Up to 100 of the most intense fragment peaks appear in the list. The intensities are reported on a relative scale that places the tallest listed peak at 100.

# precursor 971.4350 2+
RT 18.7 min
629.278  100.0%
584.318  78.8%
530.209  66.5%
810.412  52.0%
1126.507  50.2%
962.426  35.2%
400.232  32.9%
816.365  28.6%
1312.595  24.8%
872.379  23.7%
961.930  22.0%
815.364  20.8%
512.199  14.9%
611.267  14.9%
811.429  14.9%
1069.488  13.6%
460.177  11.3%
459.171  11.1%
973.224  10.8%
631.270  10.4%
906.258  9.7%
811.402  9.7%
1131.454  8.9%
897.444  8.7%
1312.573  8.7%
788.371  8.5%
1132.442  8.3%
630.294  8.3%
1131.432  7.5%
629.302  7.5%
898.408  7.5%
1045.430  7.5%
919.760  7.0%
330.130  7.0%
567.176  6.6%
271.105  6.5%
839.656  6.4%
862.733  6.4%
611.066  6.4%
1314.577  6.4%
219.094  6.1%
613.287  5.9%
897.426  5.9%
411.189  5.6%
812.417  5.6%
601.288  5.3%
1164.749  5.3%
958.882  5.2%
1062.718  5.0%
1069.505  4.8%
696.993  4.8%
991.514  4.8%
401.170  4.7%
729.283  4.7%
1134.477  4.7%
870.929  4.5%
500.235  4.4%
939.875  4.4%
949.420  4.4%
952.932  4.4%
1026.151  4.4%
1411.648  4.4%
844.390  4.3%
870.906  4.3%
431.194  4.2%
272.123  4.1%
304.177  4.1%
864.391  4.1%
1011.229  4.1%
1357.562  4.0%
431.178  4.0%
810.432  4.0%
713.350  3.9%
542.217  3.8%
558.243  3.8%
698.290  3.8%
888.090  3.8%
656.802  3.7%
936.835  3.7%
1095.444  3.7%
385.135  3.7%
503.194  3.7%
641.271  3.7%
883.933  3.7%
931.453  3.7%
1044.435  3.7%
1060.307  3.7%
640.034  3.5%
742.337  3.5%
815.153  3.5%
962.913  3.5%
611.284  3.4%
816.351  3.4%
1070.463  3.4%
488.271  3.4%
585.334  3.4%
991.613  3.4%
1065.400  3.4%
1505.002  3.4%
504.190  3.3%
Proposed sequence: AEEEAVWGDGSPEPSPRE (secure, 98%)
Modifications: none | Elemental formula: C82H120N22O33 | Calculated monoisotopic mass: 1940.8388 Da | Precursor error: +8.6 ppm | Share of listed intensity explained: 33% | Bonds covered: 9 of 17 | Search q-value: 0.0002 | Taxon: Mus musculus
Marked peaks: b3 330.130; int SPEP 411.189; a4 431.178; b4 459.171; b5-H2O 512.199; b5 530.209; b6-H2O 611.267; b6 629.278; y14++ 742.337; y7 811.402; b7 815.364; b8 872.379; prec-H2O++ 962.426; prec-NH3++ 962.913; b10 1044.435; y10 1070.463; b11 1131.454; b13 1357.562

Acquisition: Species of origin: Mus musculus. Sample conditions: material: cerebellum; extract: endogenous peptide extract. No protease was used to prepare these peptides. Tandem mass spectra were obtained on timsTOF HT.